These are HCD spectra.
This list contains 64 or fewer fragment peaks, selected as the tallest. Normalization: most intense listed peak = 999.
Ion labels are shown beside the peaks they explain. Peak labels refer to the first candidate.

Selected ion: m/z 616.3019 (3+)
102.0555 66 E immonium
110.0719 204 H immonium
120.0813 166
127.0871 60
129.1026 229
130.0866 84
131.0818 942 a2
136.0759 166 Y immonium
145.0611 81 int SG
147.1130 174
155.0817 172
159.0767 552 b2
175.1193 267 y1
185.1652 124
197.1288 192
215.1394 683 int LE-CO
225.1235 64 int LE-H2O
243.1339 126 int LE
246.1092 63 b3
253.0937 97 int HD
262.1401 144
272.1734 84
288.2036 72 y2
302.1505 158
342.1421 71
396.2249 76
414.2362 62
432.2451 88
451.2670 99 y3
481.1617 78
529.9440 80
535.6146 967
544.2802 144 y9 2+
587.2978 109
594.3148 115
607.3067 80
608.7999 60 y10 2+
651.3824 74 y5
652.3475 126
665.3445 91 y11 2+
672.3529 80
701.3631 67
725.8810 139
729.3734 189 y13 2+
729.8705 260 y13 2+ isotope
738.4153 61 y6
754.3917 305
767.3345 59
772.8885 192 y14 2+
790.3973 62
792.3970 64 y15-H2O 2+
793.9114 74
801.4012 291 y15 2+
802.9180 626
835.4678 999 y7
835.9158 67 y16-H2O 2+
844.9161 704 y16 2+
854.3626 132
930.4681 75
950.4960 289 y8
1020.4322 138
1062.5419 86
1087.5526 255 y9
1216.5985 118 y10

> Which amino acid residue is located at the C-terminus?
It is arginine (R).

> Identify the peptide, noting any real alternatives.
SASGSGALEHDPSSIYLR
Est. probability: 99%

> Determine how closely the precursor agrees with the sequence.
That is an error of -1.0 ppm, since the calculated m/z is 616.3025.

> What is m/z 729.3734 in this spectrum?
m/z 729.3734 represents y13 2+, namely the last 13 residues (GALEHDPSSIYLR), charge 2+.

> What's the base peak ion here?
m/z 835.4678 is labelled y7, which refers to the last 7 residues (PSSIYLR), charge 1+.